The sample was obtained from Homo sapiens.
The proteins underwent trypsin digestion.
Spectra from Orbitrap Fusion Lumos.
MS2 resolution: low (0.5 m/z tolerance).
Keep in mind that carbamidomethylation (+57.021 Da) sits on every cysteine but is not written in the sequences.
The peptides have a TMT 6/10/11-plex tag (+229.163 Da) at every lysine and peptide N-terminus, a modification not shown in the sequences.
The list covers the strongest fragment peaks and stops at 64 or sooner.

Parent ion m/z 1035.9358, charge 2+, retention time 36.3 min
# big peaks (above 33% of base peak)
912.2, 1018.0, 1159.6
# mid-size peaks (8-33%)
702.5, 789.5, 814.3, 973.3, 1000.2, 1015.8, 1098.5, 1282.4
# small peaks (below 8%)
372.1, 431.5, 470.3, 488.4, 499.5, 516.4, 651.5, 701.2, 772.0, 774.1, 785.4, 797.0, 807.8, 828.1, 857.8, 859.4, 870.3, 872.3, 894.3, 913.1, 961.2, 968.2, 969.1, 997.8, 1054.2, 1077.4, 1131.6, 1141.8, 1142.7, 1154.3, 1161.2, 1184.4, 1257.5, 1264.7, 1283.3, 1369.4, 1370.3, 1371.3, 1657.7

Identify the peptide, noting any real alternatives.
1. AASGWSPSWPNDGDLS[Phospho]D (prob. 99%)

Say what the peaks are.
912.2 -> y8, 1098.5 -> y9, 1282.4 -> y11, 1369.4 -> y12, 372.1 -> b2, 516.4 -> b4, 702.5 -> b5, 789.5 -> b6, 973.3 -> b8, 1159.6 -> b9, 1657.7 -> b14, 814.3 -> y8-H3PO4, 894.3 -> y8-H2O, 1000.2 -> y9-H3PO4, 1184.4 -> y11-H3PO4, 913.1 -> y8 iso1, 1283.3 -> y11 iso1, 1370.3 -> y12 iso1

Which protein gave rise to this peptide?
FYVE, RhoGEF and PH domain-containing protein 2 (FGD2, Q7Z6J4), residues 639 to 655.

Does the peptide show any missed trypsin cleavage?
None were missed.

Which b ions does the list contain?
b2, b4, b5, b6, b8, b9 and b14.

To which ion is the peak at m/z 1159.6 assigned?
That peak, m/z 1159.6, is b9: the first 9 residues (AASGWSPSW), charge 1+.